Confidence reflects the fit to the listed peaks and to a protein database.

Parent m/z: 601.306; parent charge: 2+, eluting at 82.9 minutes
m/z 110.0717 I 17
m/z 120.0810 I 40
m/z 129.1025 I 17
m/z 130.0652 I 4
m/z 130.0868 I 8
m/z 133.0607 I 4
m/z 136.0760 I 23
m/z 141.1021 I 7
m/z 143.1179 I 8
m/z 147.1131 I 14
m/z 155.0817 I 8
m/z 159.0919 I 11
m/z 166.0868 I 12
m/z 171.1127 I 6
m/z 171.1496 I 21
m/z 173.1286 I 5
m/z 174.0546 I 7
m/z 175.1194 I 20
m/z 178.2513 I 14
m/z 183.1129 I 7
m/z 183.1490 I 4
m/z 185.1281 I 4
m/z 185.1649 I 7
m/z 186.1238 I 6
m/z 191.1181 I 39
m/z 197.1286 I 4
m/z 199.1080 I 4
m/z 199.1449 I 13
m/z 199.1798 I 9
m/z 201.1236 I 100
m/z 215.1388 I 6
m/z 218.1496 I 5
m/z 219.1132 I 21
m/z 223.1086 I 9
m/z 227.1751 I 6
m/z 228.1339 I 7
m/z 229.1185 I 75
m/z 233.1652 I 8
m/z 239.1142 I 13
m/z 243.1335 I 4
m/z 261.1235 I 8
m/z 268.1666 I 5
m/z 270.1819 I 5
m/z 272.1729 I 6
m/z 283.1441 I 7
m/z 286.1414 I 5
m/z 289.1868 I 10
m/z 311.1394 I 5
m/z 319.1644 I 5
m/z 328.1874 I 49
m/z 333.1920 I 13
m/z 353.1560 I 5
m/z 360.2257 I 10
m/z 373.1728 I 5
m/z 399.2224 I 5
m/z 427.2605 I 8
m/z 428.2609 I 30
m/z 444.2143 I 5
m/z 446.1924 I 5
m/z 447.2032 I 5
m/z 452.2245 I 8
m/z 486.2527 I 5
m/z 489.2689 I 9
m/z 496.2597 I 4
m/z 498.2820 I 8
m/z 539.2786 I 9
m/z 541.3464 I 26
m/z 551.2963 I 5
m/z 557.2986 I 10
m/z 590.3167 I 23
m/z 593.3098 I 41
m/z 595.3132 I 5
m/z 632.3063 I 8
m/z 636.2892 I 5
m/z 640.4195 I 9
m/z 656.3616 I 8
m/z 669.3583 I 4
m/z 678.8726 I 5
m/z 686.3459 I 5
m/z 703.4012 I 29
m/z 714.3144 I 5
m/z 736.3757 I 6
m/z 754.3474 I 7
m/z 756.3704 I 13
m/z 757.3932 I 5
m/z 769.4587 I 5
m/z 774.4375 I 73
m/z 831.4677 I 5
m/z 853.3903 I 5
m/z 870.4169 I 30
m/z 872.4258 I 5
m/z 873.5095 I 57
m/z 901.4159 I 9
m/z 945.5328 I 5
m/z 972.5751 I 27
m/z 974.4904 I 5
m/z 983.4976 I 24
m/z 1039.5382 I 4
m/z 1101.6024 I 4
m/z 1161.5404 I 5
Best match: AFINYPYWK - almost certain, 99%
Mods: none
Theoretical neutral mass: 1200.5968 Da
Explained intensity: 23%
Cleavages seen: 7 of 8
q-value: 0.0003
Annotation:
immonium F: 120.0810
y1-H2O: 129.1025
y1-NH3: 130.0868
immonium Y: 136.0760
y1: 147.1131
immonium W: 159.0919
a2: 191.1181
b2: 219.1132
y2: 333.1920
internal PYW: 447.2032
y3: 496.2597
y4: 593.3098
y5: 756.3704
y6-NH3: 853.3903
y6: 870.4169
y7: 983.4976
Probable co-eluting peptide: DIVVALTEAAAK, 2+, precursor 600.85. Ions: y2 218.1496, b2 229.1185, y3 289.1868, b3 328.1874, y4 360.2257, y5 489.2689, y6 590.3167, y7 703.4012, y8 774.4375, y9 873.5095, y10 972.5751

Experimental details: Sampled organism(s): Moorella thermoacetica ATCC 39073. Sample conditions: strain: ATCC 39073. Digestion was done with trypsin. Tandem mass spectra were obtained on Orbitrap Fusion Lumos by means of HCD fragmentation.